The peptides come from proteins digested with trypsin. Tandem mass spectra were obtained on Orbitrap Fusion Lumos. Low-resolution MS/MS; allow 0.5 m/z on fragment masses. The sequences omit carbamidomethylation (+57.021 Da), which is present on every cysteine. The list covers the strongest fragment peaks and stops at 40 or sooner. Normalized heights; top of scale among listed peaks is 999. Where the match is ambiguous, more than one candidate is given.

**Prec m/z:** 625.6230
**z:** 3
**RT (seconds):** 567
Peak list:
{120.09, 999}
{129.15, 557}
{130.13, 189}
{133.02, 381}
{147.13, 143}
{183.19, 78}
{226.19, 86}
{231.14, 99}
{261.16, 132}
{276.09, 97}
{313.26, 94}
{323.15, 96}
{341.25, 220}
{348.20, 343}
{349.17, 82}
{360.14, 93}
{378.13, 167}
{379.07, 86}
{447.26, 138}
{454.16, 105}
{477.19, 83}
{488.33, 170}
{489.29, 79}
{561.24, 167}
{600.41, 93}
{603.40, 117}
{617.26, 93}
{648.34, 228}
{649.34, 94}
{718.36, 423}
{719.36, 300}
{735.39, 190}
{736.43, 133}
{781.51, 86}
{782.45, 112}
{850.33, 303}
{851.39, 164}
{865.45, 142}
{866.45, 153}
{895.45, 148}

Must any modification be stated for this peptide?
Modifications to report: none.

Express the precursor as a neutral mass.
With 1.00728 as the proton mass, (m/z − 1.00728) × 3 = 1873.847 Da.

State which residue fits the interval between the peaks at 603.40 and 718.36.
That is a gap of 114.96, so it matches aspartate (D) (residue mass 115.03).

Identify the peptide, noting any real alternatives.
KLVFDDFCDSSNVSNK (0.99)

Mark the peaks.
120.09 -> imm. F, 129.15 -> y1-H2O, 147.13 -> y1, 261.16 -> y2, 313.26 -> a3, 341.25 -> b3, 348.20 -> y3, 447.26 -> y4, 488.33 -> b4, 561.24 -> y5, 603.40 -> b5, 648.34 -> y6, 649.34 -> y6 isotope, 718.36 -> b6, 735.39 -> y7, 850.33 -> y8, 851.39 -> y8 isotope, 865.45 -> b7

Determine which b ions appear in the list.
b3, b4, b5, b6 and b7.

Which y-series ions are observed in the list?
y1, y2, y3, y4, y5, y6, y7 and y8.

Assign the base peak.
mz=120.09; ion=imm. F; description=the immonium ion of phenylalanine

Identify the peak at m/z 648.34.
The signal at m/z 648.34 is annotated y6: the last 6 residues (SNVSNK), charge 1+.